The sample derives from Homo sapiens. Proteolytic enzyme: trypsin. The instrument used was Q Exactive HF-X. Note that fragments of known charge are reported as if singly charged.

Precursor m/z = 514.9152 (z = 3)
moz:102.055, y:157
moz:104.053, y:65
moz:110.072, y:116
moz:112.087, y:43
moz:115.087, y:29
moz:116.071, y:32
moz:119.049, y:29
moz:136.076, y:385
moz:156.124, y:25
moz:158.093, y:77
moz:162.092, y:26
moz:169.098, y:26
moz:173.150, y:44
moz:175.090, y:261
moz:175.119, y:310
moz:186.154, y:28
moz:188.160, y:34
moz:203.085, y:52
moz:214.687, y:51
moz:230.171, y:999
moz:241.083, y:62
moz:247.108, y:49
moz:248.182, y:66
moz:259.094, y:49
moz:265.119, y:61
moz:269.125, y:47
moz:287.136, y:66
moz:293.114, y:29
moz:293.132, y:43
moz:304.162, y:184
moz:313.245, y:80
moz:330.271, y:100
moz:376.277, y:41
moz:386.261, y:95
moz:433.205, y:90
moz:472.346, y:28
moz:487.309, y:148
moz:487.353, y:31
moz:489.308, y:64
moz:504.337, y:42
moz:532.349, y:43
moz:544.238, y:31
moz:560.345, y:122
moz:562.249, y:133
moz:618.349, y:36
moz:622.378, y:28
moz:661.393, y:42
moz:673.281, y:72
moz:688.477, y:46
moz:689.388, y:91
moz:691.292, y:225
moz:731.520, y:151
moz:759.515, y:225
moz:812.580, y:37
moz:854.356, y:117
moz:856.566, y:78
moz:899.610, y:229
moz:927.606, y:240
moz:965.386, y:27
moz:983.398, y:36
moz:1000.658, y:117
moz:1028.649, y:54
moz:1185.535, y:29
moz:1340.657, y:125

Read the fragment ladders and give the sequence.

Taking the precursor at m/z 514.9152 with its charge of 3+, we get a neutral mass of 1541.724 Da.

The y-ion series, read from the C-terminus, with a start of 19.018 (water plus a proton):
y1 175.119: +156.101 = R
y2 304.162: +129.043 = E
y3 433.205: +129.043 = E
y4 562.249: +129.044 = E
y5 691.292: +129.043 = E
y6 854.356: +163.064 = Y
y7 983.398: +129.042 = E
y8 1340.657: +357.259 = K(+229.16)
From the last y ion to the whole peptide (MH+): 202.07 = a gap consistent with A + M, or D + S

The b ladder begins at 1.007 (a proton) and is read from the N-terminus:
b2 203.085: +202.078 = a gap consistent with A + M, or D + S, or T + T
b3 560.345: +357.260 = K(+229.16)
b4 689.388: +129.043 = E

Putting the steps together: <202.078>K[TMT6plex]EYEEEER. This is not a full sequence.

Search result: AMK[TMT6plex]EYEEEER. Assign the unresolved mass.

- AM: calculated 202.078, observed 202.078
Peptide mass: 1541.723 Da (calculated).

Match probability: 0.99
Annotated peaks: imm E 102.055, imm M 104.053, imm R-NH3 112.087, imm Y 136.076, y1-NH3 158.093, a2 175.090, y1 175.119, b2 203.085, intact tag 230.171, y2-NH3 287.136, y2 304.162, y3 433.205, a3 532.349, y4-H2O 544.238, b3 560.345, y4 562.249, int MK[TMT6plex]E 618.349, a4 661.393, y5-H2O 673.281, b4 689.388, y5 691.292, y6 854.356, y7-H2O 965.386, y7 983.398, y8 1340.657